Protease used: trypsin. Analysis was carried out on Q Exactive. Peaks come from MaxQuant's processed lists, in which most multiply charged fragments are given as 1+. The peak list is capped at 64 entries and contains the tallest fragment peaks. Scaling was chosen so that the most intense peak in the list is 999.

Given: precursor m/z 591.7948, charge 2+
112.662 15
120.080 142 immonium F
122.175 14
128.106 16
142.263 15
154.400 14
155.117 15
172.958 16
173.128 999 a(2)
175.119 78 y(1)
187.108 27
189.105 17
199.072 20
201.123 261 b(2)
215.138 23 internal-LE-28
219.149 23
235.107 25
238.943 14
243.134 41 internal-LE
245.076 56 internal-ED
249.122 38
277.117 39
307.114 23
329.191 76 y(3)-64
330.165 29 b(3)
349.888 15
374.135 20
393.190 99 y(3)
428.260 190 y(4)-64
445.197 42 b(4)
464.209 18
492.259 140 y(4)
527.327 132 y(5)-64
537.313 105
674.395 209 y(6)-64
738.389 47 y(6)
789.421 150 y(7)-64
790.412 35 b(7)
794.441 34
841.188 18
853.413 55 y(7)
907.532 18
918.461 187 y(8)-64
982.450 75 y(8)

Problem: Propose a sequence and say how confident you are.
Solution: SLEDFVVAM[+15.9949]R
Reliability: almost certain, 99%
Other possibilities: none found

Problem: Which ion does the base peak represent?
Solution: m/z 173.128 is labelled a(2), which refers to the first 2 residues (SL), charge 1+, minus CO.

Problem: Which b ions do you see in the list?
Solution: b2, b3, b4 and b7.

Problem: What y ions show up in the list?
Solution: y1, y3, y4, y6, y7 and y8.